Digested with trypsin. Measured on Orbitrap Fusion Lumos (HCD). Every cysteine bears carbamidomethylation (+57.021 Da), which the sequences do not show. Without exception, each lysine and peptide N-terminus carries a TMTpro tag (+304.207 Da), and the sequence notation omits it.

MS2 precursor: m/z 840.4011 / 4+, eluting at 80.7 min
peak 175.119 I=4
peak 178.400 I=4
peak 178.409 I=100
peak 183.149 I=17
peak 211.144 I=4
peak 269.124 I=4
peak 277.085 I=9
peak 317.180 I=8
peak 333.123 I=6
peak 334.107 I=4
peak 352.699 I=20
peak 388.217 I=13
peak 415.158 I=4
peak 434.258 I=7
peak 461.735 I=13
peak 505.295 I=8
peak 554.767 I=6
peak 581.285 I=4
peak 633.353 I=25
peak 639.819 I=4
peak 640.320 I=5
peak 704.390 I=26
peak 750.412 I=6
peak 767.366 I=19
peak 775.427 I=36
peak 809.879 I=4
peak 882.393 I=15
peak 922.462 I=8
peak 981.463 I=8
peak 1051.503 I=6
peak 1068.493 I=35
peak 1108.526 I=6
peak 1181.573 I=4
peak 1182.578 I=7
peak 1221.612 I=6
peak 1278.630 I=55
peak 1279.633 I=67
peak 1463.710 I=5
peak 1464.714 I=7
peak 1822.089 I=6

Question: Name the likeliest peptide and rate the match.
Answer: EAQAAM(+15.99)EGLNGQDLM(+15.99)GQPISVDWCFVR
Chance of being right: 0.99
Not ruled out: none close

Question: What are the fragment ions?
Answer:
* 1279.633 = y10 13C
* 1278.630 = y10
* 775.427 = b5
* 1068.493 = y8
* 704.390 = b4
* 633.353 = b3
* 767.366 = y5
* 183.149 = internal-PI-CO
* 882.393 = y6
* 277.085 = internal-M(+15.99)E
* 505.295 = b2
* 981.463 = y7
* 922.462 = b6
* 1464.714 = y12 13C
* 434.258 = b1
* 1108.526 = b8
* 1051.503 = b7
* 333.123 = internal-M(+15.99)GQ
* 1221.612 = b9
* 640.320 = y10^2+ 13C
* 1463.710 = y12
* 175.119 = y1
* 211.144 = internal-PI
* 334.107 = internal-M(+15.99)EG
* 1181.573 = y9
* 581.285 = y4
* 415.158 = internal-NGQD
* 639.819 = y10^2+

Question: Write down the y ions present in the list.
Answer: y1, y4, y5, y6, y7, y8, y9, y10 and y12.

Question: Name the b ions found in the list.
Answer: b1, b2, b3, b4, b5, b6, b7, b8 and b9.

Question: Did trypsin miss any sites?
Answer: None present.

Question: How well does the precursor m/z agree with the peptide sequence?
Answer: The expected m/z is 840.4011, making the error 0.0 ppm.